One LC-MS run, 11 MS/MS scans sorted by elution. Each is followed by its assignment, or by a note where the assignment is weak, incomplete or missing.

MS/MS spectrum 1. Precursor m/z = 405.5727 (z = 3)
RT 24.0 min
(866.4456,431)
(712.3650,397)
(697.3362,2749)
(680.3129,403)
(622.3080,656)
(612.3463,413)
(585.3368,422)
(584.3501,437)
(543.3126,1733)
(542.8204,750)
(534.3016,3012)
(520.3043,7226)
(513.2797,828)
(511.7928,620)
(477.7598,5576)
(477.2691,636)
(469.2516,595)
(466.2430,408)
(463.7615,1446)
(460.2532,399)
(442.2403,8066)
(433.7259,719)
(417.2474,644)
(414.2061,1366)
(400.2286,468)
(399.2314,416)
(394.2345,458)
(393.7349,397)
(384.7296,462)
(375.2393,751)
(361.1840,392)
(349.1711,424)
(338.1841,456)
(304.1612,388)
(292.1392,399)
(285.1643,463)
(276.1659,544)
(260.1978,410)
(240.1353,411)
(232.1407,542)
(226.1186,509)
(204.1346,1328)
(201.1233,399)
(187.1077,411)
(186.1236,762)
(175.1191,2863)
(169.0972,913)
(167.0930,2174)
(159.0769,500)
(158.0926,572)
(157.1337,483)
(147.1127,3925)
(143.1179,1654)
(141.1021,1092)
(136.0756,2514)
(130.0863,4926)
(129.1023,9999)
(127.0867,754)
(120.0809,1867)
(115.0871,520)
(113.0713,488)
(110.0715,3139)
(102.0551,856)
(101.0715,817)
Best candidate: RAGEVVRDALK as its M+1 isotope - very strong, 99%
Marked peaks: 102.06 is E immonium, 129.10 is y1-H2O, 130.09 is y1-NH3, 147.11 is y1, 260.20 is y2, 285.16 is b3, 384.73 is b7(2+), 399.23 is parent-H2O(3+), 414.21 is b4, 433.73 is b8-NH3(2+), 442.24 is b8(2+), 469.25 is b9-NH3(2+), 477.76 is b9(2+), 513.28 is b5, 520.30 is y10-H2O(2+), 534.30 is b10(2+), 584.35 is y5-H2O, 585.34 is y5-NH3, 612.35 is b6, 866.45 is b8-NH3

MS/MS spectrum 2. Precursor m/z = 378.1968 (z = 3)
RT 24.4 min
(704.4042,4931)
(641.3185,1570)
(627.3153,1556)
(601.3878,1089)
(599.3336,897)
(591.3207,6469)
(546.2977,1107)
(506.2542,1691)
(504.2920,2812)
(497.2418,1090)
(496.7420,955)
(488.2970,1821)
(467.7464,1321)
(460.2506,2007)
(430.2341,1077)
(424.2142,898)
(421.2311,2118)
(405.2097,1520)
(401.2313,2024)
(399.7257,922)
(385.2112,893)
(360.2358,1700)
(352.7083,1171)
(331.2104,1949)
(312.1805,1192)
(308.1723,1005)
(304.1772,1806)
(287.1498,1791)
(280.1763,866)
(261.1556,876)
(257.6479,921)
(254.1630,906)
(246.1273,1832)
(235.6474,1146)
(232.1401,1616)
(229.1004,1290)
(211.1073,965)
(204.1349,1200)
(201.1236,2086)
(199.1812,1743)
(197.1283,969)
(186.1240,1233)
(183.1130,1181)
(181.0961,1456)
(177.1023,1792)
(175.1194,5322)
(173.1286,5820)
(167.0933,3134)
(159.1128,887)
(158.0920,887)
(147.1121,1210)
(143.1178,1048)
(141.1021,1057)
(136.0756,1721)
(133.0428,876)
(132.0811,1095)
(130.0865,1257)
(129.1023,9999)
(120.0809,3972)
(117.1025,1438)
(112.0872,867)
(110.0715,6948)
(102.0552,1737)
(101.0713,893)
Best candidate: FRPPETTER - moderate, 80%; or another sequence or form - very weak, 20%
Marked peaks: 102.06 is E immonium, 112.09 is R-NH3 immonium, 120.08 is F immonium, 158.09 is y1-NH3, 175.12 is y1, 287.15 is b2-NH3, 304.18 is b2, 401.23 is b3, 405.21 is y3, 506.25 is y4

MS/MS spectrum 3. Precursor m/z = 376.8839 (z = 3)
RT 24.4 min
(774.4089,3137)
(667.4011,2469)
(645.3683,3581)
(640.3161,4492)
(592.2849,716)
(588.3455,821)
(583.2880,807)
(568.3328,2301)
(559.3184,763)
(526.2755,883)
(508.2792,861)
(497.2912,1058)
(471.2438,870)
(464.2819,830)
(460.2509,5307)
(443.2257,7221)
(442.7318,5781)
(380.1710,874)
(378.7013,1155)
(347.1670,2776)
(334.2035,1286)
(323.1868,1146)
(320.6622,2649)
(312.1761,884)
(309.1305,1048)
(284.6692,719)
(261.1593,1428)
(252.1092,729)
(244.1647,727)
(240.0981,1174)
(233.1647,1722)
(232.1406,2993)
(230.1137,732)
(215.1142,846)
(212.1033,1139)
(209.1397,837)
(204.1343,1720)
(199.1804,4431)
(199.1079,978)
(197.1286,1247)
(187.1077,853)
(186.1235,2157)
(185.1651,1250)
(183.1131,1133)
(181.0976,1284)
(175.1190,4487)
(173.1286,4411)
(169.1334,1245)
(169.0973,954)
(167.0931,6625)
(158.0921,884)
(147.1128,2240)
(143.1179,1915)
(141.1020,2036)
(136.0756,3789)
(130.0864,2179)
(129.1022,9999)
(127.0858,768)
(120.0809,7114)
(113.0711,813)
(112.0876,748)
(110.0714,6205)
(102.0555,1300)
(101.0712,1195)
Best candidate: LIQEGKLD[+57.0215]R - moderate, 75%; or another sequence or form - very weak, 25%
Marked peaks: 101.07 is Q immonium, 102.06 is E immonium, 112.09 is R-NH3 immonium, 158.09 is y1-NH3, 175.12 is y1, 199.18 is a2, 323.19 is y5(2+), 347.17 is y2, 378.70 is y6-H2O(2+), 442.73 is y7-H2O(2+), 443.23 is y3-NH3, 460.25 is y3, 508.28 is y8(2+), 588.35 is y4, 645.37 is y5, 774.41 is y6

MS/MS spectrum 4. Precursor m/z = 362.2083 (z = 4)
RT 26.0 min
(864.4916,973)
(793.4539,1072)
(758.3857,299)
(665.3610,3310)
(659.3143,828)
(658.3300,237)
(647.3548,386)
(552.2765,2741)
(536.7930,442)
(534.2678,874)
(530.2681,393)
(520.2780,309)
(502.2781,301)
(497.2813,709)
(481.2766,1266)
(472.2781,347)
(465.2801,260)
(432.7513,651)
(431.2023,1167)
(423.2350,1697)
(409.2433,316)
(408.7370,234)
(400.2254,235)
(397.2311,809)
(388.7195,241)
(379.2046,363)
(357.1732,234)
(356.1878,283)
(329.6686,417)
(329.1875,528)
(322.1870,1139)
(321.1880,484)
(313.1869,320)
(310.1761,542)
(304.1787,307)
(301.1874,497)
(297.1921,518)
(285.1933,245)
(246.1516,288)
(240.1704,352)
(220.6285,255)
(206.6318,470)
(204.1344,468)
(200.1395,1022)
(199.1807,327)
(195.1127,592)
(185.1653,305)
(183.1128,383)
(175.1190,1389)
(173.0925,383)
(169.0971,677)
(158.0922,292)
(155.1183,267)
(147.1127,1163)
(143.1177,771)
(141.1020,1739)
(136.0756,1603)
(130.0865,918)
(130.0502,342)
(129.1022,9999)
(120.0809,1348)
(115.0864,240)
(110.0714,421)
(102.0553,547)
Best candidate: [+57.0215]-VKAEPAKIETFR - moderate, 65%; or VK[+57.0215]AEPAKIETFR - very weak, 5%; or another sequence or form - very weak, 30%
Same sequence; the site is what is uncertain.
Marked peaks (top candidate): 102.06 is E immonium, 120.08 is F immonium, 129.10 is a1, 141.10 is PA-CO internal, 158.09 is y1-NH3, 169.10 is PA internal, 175.12 is y1, 200.14 is KA internal, 285.19 is b2, 297.19 is PAK internal, 304.18 is y2-H2O, 321.19 is y8(3+), 322.19 is y2, 388.72 is y6-NH3(2+), 397.23 is y6(2+), 423.24 is y3, 432.75 is y7(2+), 472.28 is KIET internal, 481.28 is y8(2+), 534.27 is y4-H2O, 536.79 is y9-H2O(2+), 552.28 is y4, 647.35 is y5-H2O, 665.36 is y5, 793.45 is y6, 864.49 is y7

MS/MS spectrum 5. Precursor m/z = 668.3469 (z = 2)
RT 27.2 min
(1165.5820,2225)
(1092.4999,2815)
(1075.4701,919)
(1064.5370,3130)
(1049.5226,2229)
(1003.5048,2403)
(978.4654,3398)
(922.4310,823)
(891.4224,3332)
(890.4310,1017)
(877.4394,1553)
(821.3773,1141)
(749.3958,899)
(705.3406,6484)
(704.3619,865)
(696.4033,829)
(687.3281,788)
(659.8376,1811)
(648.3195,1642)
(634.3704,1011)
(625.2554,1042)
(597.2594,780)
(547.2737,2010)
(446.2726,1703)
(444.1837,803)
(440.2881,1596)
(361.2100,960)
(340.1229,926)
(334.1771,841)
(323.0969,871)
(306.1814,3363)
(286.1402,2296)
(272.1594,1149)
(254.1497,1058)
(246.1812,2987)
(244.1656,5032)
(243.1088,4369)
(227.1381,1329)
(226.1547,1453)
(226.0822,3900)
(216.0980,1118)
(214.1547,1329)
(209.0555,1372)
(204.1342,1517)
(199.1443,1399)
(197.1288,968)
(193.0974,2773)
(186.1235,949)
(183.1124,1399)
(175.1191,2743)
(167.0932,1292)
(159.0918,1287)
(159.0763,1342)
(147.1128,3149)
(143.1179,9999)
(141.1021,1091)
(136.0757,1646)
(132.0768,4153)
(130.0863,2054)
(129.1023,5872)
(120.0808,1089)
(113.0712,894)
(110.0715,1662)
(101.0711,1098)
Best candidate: [+57.0215]-ITSDLDGHPVPK - strong, 90%
Marked peaks: 110.07 is H immonium, 129.10 is y1-H2O, 130.09 is y1-NH3, 143.12 is a1, 147.11 is y1, 226.15 is y2-H2O, 227.14 is y2-NH3, 244.17 is y2, 254.15 is b2-H2O, 272.16 is b2, 286.14 is LDG internal, 440.29 is y4, 634.37 is y6, 659.84 is parent-NH3(2+), 749.40 is y7, 1064.54 is y10, 1165.58 is y11

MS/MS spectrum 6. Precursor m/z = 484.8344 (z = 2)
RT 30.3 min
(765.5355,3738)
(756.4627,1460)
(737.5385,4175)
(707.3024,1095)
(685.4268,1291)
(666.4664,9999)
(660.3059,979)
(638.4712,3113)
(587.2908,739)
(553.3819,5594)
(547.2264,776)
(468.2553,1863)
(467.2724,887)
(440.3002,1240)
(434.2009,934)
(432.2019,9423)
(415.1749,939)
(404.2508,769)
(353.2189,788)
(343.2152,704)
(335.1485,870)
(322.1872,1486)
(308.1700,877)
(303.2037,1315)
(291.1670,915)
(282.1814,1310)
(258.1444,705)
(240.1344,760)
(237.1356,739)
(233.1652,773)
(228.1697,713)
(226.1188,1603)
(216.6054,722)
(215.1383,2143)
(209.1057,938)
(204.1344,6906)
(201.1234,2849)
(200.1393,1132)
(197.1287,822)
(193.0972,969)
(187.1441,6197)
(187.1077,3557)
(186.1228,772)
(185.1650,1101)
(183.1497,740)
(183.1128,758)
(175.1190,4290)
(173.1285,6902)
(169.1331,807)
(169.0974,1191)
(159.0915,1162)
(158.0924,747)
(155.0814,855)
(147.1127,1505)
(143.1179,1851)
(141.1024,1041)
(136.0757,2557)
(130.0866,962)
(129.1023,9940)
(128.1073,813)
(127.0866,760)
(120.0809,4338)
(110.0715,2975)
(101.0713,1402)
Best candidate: [+57.0215]-LRLILVGK - very weak, 25%; or [+57.0215]-LRIILVGK - very weak, 25%; or [+57.0215]-LRILLVGK - very weak, 25%; or another sequence or form - very weak, 25%
The sequence fits with Ile and with Leu.
Marked peaks (top candidate): 129.10 is y1-H2O, 130.09 is y1-NH3, 143.12 is a1, 147.11 is y1, 186.12 is y2-H2O, 187.11 is y2-NH3, 204.13 is y2, 303.20 is y3, 440.30 is b3, 553.38 is b4, 638.47 is a5, 666.47 is b5, 737.54 is a6, 765.54 is b6

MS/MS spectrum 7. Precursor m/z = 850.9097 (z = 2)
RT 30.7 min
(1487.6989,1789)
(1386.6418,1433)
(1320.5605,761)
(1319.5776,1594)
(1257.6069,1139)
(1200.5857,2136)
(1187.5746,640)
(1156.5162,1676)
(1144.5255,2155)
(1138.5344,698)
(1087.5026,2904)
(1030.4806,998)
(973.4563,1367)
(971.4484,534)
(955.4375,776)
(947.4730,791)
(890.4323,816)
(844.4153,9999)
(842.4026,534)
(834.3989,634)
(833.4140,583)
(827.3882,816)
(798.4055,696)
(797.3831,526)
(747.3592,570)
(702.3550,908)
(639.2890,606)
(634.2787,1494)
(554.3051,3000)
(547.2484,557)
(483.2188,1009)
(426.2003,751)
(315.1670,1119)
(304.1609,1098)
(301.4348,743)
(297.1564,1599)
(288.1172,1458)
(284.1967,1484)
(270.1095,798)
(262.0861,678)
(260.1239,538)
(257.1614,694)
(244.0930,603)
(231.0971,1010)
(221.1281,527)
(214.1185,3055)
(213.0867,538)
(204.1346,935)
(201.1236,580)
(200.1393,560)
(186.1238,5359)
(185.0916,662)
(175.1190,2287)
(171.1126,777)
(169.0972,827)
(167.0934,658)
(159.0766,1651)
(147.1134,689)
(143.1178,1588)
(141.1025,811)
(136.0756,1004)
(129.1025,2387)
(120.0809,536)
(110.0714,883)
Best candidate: NVTE[+57.0215]LNEPLSNEER - moderate, 70%; or another sequence or form - very weak, 30%
Marked peaks: 175.12 is y1, 186.12 is a2, 201.12 is VT internal, 214.12 is b2, 244.09 is NE internal, 260.12 is TE[+57.0215]-CO internal, 270.11 is TE[+57.0215]-H2O internal, 288.12 is TE[+57.0215] internal, 297.16 is b3-H2O, 304.16 is y2, 315.17 is b3, 483.22 is b4-H2O, 547.25 is y4, 634.28 is y5, 747.36 is y6, 827.39 is y7-NH3, 842.40 is parent-NH3(2+), 844.42 is y7, 973.46 is y8, 1087.50 is y9, 1200.59 is y10, 1386.64 is y11, 1487.70 is y12

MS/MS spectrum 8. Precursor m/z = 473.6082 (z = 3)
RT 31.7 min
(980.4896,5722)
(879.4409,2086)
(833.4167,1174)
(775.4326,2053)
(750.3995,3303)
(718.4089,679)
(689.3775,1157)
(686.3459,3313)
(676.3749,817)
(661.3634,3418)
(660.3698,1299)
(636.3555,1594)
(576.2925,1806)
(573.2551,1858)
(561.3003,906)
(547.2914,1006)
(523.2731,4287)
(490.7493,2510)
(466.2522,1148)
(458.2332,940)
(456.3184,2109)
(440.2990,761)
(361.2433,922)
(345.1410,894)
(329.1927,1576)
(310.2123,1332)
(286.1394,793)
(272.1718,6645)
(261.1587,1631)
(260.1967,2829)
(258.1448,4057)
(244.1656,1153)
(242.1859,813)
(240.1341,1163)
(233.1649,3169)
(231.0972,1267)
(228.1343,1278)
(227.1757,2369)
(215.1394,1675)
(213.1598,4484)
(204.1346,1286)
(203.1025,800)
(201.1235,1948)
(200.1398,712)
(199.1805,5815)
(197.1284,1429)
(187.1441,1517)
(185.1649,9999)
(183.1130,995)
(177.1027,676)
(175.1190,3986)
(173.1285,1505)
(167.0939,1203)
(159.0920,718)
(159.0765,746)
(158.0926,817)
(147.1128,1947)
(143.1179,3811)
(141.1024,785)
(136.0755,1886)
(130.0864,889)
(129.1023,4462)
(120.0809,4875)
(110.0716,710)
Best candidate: VILITENLGH[+57.0215]PR - moderate, 75%; or another sequence or form - very weak, 25%
Marked peaks: 110.07 is H immonium, 158.09 is y1-NH3, 175.12 is y1, 185.16 is a2, 213.16 is b2, 272.17 is y2, 345.14 is TEN internal, 466.25 is y3, 490.75 is y8(2+), 523.27 is y4, 547.29 is y9(2+), 636.36 is y5, 660.37 is y11(2+), 750.40 is y6, 879.44 is y7, 980.49 is y8

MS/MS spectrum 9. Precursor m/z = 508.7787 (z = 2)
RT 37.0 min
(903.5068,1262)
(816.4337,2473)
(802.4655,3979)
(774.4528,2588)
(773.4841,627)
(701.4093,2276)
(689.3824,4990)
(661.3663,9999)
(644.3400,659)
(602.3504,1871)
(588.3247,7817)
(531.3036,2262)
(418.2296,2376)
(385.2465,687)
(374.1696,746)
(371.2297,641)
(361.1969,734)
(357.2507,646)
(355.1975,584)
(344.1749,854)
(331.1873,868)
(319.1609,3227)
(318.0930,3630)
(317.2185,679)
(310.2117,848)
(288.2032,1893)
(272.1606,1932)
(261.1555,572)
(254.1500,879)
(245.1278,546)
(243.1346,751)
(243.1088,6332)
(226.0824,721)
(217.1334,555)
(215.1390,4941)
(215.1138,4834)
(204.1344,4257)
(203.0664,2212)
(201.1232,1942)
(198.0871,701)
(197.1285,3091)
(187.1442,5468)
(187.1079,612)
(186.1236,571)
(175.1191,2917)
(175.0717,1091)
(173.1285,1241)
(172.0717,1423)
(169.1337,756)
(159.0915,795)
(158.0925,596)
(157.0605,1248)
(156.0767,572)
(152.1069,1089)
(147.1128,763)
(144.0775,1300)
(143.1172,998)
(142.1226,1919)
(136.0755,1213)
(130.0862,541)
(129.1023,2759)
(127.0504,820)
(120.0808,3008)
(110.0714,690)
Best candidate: [+57.0215]-NAIPFELR - strong, 85%; or another sequence or form - very weak, 15%
Marked peaks: 120.08 is F immonium, 144.08 is a1, 158.09 is y1-NH3, 172.07 is b1, 175.12 is y1, 215.11 is a2, 226.08 is b2-NH3, 243.11 is b2, 288.20 is y2, 331.19 is y5(2+), 374.17 is PFE internal, 644.34 is y5-NH3, 661.37 is y5, 774.45 is y6

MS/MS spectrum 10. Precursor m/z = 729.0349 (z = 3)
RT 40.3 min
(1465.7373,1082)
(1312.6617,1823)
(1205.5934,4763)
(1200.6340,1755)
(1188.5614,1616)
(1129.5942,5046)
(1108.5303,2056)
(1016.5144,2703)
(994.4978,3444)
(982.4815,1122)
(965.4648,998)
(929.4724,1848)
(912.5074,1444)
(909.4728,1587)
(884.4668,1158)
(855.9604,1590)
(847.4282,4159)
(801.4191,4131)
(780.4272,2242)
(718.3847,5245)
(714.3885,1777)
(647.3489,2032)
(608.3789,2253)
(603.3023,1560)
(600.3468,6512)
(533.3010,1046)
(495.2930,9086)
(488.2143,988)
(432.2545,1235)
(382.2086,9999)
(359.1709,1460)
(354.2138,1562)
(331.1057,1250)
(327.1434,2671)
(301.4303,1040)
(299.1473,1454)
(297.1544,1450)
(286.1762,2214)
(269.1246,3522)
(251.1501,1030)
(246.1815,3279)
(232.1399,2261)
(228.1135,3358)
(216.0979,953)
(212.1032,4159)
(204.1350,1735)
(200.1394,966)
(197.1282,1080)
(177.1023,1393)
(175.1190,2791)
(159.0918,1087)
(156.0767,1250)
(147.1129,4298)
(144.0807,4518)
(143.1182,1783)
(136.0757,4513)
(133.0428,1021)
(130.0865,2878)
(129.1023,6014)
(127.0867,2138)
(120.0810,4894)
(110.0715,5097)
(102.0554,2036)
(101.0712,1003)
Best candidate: [+57.0215]-PGGLLLGDEAPNFEANTTVGR - moderate, 75%; or another sequence or form - very weak, 25%
Marked peaks: 102.06 is E immonium, 120.08 is F immonium, 127.09 is a1, 175.12 is y1, 212.10 is b2, 216.10 is NT internal, 232.14 is y2, 269.12 is b3, 354.21 is a4, 359.17 is PNF internal, 382.21 is b4, 432.25 is y4, 488.21 is PNFE internal, 495.29 is b5, 533.30 is y5, 603.30 is y11(2+), 608.38 is b6, 647.35 is y6, 718.38 is y7, 780.43 is b8, 847.43 is y8, 909.47 is b9, 994.50 is y9, 1108.53 is y10, 1188.56 is y11-NH3, 1205.59 is y11

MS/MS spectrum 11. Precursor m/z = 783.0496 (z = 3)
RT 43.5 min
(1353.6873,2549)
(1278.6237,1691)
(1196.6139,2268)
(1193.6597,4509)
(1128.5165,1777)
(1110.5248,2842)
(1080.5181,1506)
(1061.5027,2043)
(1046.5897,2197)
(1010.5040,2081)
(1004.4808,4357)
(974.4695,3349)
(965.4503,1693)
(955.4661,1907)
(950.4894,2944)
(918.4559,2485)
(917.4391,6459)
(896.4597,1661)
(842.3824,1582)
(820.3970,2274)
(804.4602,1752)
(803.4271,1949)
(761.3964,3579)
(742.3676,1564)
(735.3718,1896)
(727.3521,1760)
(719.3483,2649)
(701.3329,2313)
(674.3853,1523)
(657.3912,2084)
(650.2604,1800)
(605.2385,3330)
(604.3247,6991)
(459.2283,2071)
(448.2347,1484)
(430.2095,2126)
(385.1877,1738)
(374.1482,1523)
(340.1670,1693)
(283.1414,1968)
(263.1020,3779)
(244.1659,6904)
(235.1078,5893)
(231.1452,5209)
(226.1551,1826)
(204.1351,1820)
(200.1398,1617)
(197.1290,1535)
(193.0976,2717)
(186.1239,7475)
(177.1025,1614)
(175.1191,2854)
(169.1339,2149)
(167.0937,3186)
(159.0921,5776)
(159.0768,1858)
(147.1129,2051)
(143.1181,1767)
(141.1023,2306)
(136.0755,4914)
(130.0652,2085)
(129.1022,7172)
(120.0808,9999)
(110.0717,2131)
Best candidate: DFVVQH[+57.0215]LNWFSPTDGVIC[+57.0215]R - moderate, 70%; or another sequence or form - very weak, 30%
Marked peaks: 110.07 is H immonium, 120.08 is F immonium, 159.09 is W immonium, 175.12 is y1, 235.11 is a2, 263.10 is b2, 430.21 is GVIC[+57.0215] internal, 448.23 is y3, 459.23 is y8(2+), 604.32 is y5, 701.33 is y6-H2O, 719.35 is y6, 820.40 is y7, 896.46 is b7, 1004.48 is y9, 1010.50 is b8

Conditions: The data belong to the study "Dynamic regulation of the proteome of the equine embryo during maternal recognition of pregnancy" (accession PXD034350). Taxonomy: Equus caballus. The sample: material: embryo (conceptus). Protein cleavage by trypsin. Which instrument and fragmentation? Q Exactive HF and HCD.